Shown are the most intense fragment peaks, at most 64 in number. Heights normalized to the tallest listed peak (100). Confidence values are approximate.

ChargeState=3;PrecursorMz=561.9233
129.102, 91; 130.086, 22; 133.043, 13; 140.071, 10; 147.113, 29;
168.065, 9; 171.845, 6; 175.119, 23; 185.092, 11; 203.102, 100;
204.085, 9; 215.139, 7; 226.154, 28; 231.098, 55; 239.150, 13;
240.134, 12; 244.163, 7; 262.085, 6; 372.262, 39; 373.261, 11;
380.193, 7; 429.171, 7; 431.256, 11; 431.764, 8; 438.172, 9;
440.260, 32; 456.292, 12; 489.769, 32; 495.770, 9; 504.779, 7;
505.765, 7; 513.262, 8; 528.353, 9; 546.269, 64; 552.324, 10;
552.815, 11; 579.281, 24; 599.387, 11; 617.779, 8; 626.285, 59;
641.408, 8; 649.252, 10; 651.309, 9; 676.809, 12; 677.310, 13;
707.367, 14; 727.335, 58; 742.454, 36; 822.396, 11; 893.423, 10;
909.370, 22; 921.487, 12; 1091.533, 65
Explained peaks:
mz,ion
175.119,y1 +R
707.367,y6
822.396,y7 +D
893.423,y8 +A
1091.533,y10 +PT
546.269,y10(2+)
626.285,y11(2+) +C[Carbamidomethyl]
676.809,y12(2+) +T
727.335,y13(2+) +T
231.098,b2 +TE
203.102,a2
262.085,int. TC[Carbamidomethyl]
133.043,imm(C(cam))
677.310,y12(2+) iso1
Plausible peptides:
1. TETTC[Carbamidomethyl]PTADKTESSR [99%]
Formula: C65H110N20O30S
Bond coverage: 8 of 14
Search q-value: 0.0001
Taxon: Nasonia vitripennis
Observed mass: 1682.748 Da
Order not shown by the fragments: T1-E2, P6-T7, K10-S14
Probably co-isolated: IEHTGKPAIR (2+, m/z 561.32): b3 380.193, y4 456.292, y6 641.408, y7 742.454

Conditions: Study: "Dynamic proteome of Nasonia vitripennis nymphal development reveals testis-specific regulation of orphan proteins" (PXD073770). Sample organism: Nasonia vitripennis. Enzyme used for proteolysis: trypsin. Mass spectrometer used: Q Exactive HF.